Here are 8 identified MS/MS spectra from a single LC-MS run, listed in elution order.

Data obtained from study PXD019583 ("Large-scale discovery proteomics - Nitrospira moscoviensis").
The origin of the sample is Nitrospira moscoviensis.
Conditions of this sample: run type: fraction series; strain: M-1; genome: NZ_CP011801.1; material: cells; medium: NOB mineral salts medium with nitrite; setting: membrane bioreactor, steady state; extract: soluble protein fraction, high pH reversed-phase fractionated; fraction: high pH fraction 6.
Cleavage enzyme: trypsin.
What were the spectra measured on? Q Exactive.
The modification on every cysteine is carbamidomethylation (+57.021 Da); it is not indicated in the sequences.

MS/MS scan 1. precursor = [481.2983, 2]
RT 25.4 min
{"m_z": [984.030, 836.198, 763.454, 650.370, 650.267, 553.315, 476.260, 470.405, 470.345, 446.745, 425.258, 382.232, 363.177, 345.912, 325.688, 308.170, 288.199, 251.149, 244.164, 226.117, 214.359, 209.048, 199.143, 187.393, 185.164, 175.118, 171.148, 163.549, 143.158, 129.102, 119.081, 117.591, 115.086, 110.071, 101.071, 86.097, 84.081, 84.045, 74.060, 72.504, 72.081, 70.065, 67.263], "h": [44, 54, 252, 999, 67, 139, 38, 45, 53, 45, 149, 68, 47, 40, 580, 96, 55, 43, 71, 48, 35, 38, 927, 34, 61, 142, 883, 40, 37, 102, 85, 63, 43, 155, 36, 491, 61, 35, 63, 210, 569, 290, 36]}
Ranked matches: {"VVLPQHLR": "99%"}
Error: -5.0 ppm
Backbone bonds with an ion: 6 of 7
Organism: Nitrospira moscoviensis
Fragment assignments: 70.065 (immonium P) | 72.081 (immonium V) | 84.045 (immonium Q-NH3) | 86.097 (immonium L/I) | 101.071 (immonium Q) | 110.071 (immonium H) | 171.148 (a2) | 175.118 (y1) | 199.143 (b2) | 226.117 (internal-PQ) | 251.149 (internal-HL) | 288.199 (y2) | 325.688 (y5^2+) | 363.177 (internal-PQH) | 382.232 (y6^2+) | 425.258 (y3) | 476.260 (internal-LPQH) | 553.315 (y4) | 650.370 (y5) | 763.454 (y6)

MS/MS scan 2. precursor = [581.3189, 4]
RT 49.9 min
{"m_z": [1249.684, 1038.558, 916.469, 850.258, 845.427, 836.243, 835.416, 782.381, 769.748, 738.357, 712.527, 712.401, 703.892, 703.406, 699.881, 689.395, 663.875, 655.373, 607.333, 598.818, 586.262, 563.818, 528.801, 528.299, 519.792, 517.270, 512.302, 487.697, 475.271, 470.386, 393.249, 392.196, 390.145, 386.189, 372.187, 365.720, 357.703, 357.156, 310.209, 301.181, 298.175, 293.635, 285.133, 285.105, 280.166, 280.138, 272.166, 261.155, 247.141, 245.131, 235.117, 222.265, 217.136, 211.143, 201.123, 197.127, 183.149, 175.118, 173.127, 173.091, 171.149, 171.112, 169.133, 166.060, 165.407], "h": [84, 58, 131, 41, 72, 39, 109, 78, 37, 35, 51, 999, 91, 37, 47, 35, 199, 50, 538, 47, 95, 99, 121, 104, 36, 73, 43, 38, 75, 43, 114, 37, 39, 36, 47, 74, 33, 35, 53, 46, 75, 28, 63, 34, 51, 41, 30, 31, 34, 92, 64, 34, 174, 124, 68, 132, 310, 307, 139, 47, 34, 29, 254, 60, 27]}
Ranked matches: {"TAGCPVLTVPLSAPVESRPSKR": "90%"}
Error: -2.6 ppm
Backbone bonds with an ion: 10 of 21
Organism: Nitrospira moscoviensis
Fragment assignments: 169.133 (internal-PV-CO) | 173.091 (b2) | 173.127 (internal-TV-CO) | 175.118 (y1) | 183.149 (internal-PL-CO) | 197.127 (internal-PV) | 201.123 (internal-TV) | 211.143 (internal-PL) | 280.166 (internal-TVP-H2O) | 298.175 (internal-TVP) | 310.209 (internal-PVL) | 357.156 (internal-CPV) | 365.720 (y6^2+) | 390.145 (b4) | 475.271 (y13^3+) | 528.299 (y9^2+) | 528.801 (y9^2+ 13C) | 563.818 (y10^2+) | 586.262 (b6) | 598.818 (y11-NH3^2+) | 607.333 (y11^2+) | 663.875 (y12^2+) | 703.892 (y13-NH3^2+) | 712.401 (y13^2+) | 782.381 (b8-H2O) | 1038.558 (y9-NH3)

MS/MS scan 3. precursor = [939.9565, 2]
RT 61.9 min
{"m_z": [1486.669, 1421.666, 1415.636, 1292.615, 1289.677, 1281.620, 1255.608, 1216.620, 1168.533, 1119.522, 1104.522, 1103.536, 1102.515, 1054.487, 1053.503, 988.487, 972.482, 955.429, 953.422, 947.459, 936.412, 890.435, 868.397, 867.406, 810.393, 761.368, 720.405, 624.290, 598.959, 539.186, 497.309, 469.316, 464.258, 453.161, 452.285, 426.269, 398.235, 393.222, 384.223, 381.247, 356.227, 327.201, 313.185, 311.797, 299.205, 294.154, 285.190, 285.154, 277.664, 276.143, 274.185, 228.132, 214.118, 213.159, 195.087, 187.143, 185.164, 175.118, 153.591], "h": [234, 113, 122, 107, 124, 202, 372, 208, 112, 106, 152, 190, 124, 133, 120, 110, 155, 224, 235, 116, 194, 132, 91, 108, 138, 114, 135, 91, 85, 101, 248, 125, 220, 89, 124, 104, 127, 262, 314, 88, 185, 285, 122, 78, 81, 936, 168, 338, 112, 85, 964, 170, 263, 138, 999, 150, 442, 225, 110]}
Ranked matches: {"GHVVACPWHDLAFDVR": "99%"}
Error: -0.6 ppm
Backbone bonds with an ion: 9 of 15
Organism: Nitrospira moscoviensis
Fragment assignments: 175.118 (y1) | 195.087 (b2) | 274.185 (y2) | 276.143 (b3-H2O) | 294.154 (b3) | 393.222 (b4) | 464.258 (b5) | 624.290 (b6) | 720.405 (y6) | 972.482 (y8) | 1255.608 (y10) | 1415.636 (y11) | 1486.669 (y12)

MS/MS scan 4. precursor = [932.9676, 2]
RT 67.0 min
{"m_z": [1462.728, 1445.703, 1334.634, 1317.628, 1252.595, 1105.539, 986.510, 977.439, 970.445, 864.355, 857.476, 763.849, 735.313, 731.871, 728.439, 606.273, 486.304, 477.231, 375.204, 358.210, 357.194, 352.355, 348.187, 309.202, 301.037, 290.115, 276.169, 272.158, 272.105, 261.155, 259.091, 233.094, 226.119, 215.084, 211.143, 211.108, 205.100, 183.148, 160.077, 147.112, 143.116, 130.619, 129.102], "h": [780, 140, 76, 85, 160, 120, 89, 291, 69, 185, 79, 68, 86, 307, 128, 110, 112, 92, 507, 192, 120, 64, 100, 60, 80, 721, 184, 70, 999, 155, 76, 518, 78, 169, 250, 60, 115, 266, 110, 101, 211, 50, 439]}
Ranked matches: {"MTGIPLFKLEEEESNK": "99%"}
Error: -4.4 ppm
Backbone bonds with an ion: 13 of 15
Organism: Nitrospira moscoviensis
Fragment assignments: 129.102 (y1-H2O) | 147.112 (y1) | 183.148 (internal-IP-CO) | 205.100 (a2) | 211.143 (internal-IP) | 215.084 (b2-H2O) | 233.094 (b2) | 259.091 (internal-EE) | 261.155 (y2) | 272.105 (b3-H2O) | 272.158 (internal-TGI) | 276.169 (internal-FK) | 290.115 (b3) | 348.187 (y3) | 358.210 (internal-PLF) | 477.231 (y4) | 486.304 (internal-PLFK) | 606.273 (y5) | 731.871 (y12^2+) | 735.313 (y6) | 864.355 (y7) | 977.439 (y8) | 1105.539 (y9) | 1252.595 (y10) | 1445.703 (y12-NH3) | 1462.728 (y12)

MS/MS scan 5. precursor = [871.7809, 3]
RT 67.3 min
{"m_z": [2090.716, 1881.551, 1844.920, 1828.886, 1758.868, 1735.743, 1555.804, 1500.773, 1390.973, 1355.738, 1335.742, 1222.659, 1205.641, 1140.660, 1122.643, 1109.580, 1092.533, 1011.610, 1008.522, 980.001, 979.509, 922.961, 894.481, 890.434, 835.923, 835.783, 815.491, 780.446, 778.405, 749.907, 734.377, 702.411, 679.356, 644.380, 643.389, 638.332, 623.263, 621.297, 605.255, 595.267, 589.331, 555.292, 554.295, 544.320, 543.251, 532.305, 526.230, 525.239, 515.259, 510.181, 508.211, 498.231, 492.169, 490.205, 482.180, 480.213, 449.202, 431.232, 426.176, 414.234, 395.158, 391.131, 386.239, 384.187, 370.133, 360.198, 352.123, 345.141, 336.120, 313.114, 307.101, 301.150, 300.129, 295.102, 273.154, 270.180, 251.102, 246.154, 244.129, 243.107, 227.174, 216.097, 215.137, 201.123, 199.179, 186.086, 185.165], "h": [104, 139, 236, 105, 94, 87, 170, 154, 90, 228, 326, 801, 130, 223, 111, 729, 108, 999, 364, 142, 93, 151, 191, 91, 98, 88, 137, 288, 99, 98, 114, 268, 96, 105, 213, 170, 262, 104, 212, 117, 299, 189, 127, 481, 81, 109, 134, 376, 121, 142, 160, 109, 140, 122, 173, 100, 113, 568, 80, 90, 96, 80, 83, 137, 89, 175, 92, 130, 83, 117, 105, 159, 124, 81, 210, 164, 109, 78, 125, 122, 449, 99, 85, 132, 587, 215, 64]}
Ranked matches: {"GGQGSGVIISSDGYILTNNHVIANAR": "99%"}
Error: -3.7 ppm
Backbone bonds with an ion: 19 of 25
Organism: Nitrospira moscoviensis
Fragment assignments: 186.086 (internal-GQ) | 199.179 (internal-II-CO) | 201.123 (internal-IS) | 215.137 (internal-LT) | 216.097 (internal-TN) | 227.174 (internal-II) | 243.107 (b3) | 244.129 (internal-SGV) | 246.154 (y2) | 270.180 (internal-GVI) | 300.129 (b4) | 301.150 (internal-GSGV) | 336.120 (internal-DGY) | 360.198 (y3) | 370.133 (b5-NH3) | 426.176 (b6-H2O) | 431.232 (y4) | 449.202 (internal-DGYI) | 515.259 (a7) | 525.239 (b7-H2O) | 526.230 (b7-NH3) | 543.251 (b7) | 544.320 (y5) | 555.292 (y10^2+) | 638.332 (b8-H2O) | 643.389 (y6) | 749.907 (y13^2+) | 780.446 (y7) | 835.923 (y15^2+) | 894.481 (y8) | 922.961 (y17^2+) | 979.509 (y18^2+) | 1008.522 (y9) | 1092.533 (y10-NH3) | 1109.580 (y10) | 1205.641 (y11-NH3) | 1222.659 (y11) | 1335.742 (y12) | 1555.804 (y14) | 1844.920 (y17)

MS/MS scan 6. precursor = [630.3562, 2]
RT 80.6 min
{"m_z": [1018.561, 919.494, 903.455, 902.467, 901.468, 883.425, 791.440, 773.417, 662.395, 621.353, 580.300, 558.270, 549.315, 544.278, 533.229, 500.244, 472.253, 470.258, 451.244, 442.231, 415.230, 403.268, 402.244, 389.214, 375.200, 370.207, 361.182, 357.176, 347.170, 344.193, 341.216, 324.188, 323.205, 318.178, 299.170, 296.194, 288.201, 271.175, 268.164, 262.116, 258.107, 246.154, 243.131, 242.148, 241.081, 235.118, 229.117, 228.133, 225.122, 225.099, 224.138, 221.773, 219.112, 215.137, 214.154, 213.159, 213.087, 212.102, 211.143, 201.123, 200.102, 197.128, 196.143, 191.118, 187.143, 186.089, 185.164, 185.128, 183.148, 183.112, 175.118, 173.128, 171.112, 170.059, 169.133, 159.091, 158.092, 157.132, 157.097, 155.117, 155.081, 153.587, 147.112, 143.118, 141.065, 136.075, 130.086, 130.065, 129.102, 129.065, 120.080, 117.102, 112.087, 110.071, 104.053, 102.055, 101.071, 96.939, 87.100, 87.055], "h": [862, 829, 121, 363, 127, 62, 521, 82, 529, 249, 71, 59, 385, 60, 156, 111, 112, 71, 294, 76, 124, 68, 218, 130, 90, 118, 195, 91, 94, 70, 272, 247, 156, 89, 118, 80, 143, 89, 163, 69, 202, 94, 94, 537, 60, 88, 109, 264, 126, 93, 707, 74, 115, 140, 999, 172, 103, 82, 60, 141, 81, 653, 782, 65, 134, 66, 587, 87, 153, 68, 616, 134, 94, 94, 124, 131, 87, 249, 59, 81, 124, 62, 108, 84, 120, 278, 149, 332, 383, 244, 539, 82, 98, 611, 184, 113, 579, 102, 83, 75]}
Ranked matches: {"QLVQELFNLR": "99%"}
Error: -4.4 ppm
Backbone bonds with an ion: 8 of 9
Organism: Nitrospira moscoviensis
Fragment assignments: 87.055 (immonium N) | 101.071 (a1) | 102.055 (immonium E) | 112.087 (immonium R-NH3) | 120.080 (immonium F) | 158.092 (y1-NH3) | 175.118 (y1) | 185.164 (internal-LV-CO) | 213.159 (internal-LV) | 214.154 (a2) | 215.137 (internal-EL-CO) | 224.138 (b2-H2O) | 225.122 (b2-NH3) | 228.133 (internal-VQ) | 242.148 (b2) | 243.131 (internal-EL) | 258.107 (internal-QE) | 262.116 (internal-FN) | 271.175 (y2-NH3) | 288.201 (y2) | 323.205 (b3-H2O) | 324.188 (b3-NH3) | 341.216 (b3) | 357.176 (internal-VQE) | 375.200 (internal-LFN) | 402.244 (y3) | 451.244 (y7-H2O^2+) | 470.258 (internal-LVQE) | 549.315 (y4) | 580.300 (b5-H2O) | 621.353 (prec-H2O^2+) | 662.395 (y5) | 791.440 (y6) | 902.467 (y7-NH3) | 919.494 (y7) | 1018.561 (y8)

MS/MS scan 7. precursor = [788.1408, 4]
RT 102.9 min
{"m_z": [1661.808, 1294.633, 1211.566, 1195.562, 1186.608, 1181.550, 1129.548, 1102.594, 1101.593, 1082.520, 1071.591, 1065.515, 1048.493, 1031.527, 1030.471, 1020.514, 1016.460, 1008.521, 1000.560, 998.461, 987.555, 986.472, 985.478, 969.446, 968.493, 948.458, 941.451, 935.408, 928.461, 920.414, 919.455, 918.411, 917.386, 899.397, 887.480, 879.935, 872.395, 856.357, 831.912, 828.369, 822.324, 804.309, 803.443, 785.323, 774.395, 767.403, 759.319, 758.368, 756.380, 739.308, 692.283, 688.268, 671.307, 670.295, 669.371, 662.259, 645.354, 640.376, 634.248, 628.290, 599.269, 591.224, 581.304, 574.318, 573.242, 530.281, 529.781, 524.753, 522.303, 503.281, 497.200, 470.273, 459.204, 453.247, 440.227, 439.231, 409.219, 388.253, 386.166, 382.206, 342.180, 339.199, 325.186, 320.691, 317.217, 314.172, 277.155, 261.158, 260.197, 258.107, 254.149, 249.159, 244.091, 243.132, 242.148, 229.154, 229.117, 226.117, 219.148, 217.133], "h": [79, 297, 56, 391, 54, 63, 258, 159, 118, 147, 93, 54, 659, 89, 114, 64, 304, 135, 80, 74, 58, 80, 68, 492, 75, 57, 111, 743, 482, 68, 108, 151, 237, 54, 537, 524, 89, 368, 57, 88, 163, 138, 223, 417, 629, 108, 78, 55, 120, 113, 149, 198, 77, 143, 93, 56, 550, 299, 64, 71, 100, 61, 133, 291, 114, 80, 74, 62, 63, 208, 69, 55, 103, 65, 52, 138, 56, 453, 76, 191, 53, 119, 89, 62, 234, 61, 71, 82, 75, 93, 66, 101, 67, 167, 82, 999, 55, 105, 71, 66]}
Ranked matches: {"KTECDTSLIFVPPPFCADAILEAADAGIK": "99%"}
Error: -3.8 ppm
Backbone bonds with an ion: 18 of 28
Organism: Nitrospira moscoviensis
Fragment assignments: 242.148 (internal-AGI) | 243.132 (internal-LE) | 244.091 (internal-DAG) | 258.107 (internal-ADA) | 260.197 (y2) | 261.158 (internal-IF) | 314.172 (y7-H2O^2+) | 317.217 (y3) | 342.180 (internal-PPF) | 388.253 (y4) | 439.231 (internal-PPPF) | 459.204 (b8-H2O^2+) | 503.281 (y5) | 524.753 (b9^2+) | 573.242 (internal-PPFCA) | 574.318 (y6) | 591.224 (internal-PFCAD) | 634.248 (b5) | 645.354 (y7) | 662.259 (internal-PFCADA) | 670.295 (internal-PPPFCA) | 688.268 (internal-PPFCAD) | 756.380 (y8-H2O) | 774.395 (y8) | 804.309 (b7-H2O) | 822.324 (b7) | 879.935 (y17^2+) | 887.480 (y9) | 919.455 (y18-H2O^2+) | 928.461 (y18^2+) | 935.408 (b8) | 1000.560 (y10) | 1030.471 (b9-H2O) | 1048.493 (b9) | 1071.591 (y11) | 1195.562 (b10) | 1294.633 (b11) | 1661.808 (y16)

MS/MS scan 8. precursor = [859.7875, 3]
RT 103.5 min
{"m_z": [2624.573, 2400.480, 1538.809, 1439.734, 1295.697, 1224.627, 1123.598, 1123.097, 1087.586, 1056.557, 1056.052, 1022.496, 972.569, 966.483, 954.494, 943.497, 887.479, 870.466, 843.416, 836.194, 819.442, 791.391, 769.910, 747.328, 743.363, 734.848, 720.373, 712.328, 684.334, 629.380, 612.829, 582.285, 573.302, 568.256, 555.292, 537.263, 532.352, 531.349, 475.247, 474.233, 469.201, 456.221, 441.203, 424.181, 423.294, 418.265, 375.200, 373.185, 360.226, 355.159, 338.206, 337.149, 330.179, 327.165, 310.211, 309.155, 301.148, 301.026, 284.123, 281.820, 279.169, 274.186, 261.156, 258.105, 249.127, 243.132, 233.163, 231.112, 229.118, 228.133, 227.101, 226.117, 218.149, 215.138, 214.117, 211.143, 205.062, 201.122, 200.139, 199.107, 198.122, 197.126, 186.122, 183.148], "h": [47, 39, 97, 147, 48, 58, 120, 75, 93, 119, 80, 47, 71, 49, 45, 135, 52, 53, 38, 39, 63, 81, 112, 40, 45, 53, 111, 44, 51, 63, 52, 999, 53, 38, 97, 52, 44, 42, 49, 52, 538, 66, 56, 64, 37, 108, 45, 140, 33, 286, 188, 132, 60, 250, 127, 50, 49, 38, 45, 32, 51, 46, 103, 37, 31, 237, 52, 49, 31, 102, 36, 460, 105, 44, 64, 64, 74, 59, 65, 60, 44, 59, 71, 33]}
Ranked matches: {"(-17.03)-QLLEPQFTVVGSAHDAQELLSLAK": "99%"}
Error: -3.1 ppm
Backbone bonds with an ion: 13 of 23
Organism: Nitrospira moscoviensis
Fragment assignments: 197.126 (a2) | 200.139 (y2-H2O) | 201.122 (y2-NH3) | 218.149 (y2) | 310.211 (a3) | 337.149 (internal-EPQ-H2O) | 338.206 (b3) | 355.159 (internal-EPQ) | 373.185 (internal-PQF) | 418.265 (y4) | 474.233 (internal-PQFT) | 531.349 (y5) | 573.302 (internal-PQFTV) | 612.829 (y11^2+) | 720.373 (y14^2+) | 769.910 (y15^2+) | 819.442 (y16^2+) | 943.497 (y18^2+) | 972.569 (y9) | 1056.052 (y20^2+) | 1056.557 (y20^2+ 13C) | 1087.586 (y10) | 1295.697 (y12) | 1439.734 (y14) | 1538.809 (y15)